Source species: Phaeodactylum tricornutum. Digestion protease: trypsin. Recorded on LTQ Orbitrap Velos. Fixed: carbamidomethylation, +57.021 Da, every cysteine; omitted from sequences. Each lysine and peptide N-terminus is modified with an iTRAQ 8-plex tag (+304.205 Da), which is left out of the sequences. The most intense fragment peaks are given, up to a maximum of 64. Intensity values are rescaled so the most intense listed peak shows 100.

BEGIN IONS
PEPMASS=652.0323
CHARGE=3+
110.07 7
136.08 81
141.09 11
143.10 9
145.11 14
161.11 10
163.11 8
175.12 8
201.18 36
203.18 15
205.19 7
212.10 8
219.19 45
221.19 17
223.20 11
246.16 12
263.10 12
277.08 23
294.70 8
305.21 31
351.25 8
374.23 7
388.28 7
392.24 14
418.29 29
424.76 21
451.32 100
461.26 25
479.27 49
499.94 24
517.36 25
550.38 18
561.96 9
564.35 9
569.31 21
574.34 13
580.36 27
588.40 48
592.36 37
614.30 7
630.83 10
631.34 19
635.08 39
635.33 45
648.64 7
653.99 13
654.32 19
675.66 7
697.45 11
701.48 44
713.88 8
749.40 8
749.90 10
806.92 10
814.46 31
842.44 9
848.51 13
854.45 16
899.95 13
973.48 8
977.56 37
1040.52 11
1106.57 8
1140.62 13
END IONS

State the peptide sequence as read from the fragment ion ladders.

For precursor m/z 652.0323 and charge 3+: neutral mass 1953.075 Da.

The y ions, taken from the C-terminus, build up from water plus a proton (19.018):
y1 451.32: +432.30 = K(+304.21)
y2 580.36: +129.04 = E
y4 814.46: +234.10 = a gap, perhaps A + Y, or F + S, or H + P
y6 1106.57: +292.11 = a gap, perhaps E + Y
From the end of the y ladder to the whole peptide (MH+): 847.51 = a gap (residues unknown)

b-ion ladder, read starting at the N-terminus, from a single proton (1.007):
b1 418.29: +417.28 = L/I with the terminal +304.21
b2 517.36: +99.07 = V
b3 588.40: +71.04 = A
b4 701.48: +113.08 = L/I
b5 848.51: +147.03 = M(+15.99)
b6 977.56: +129.05 = E
b7 1140.62: +163.06 = Y

From these steps alone: LVALM(ox)EY(234.10 Da)EK. Any L could be I.

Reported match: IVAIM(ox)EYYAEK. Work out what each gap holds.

Gap 234.10 -> YA (234.100)
The peptide's calculated mass is 1953.074 Da.

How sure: 0.99
Peak assignments: 136.08 (imm Y), 305.21 (whole tag), 418.29 (b1), 451.32 (y1), 517.36 (b2), 580.36 (y2), 588.40 (b3), 701.48 (b4), 814.46 (y4), 848.51 (b5), 977.56 (b6), 1106.57 (y6), 1140.62 (b7)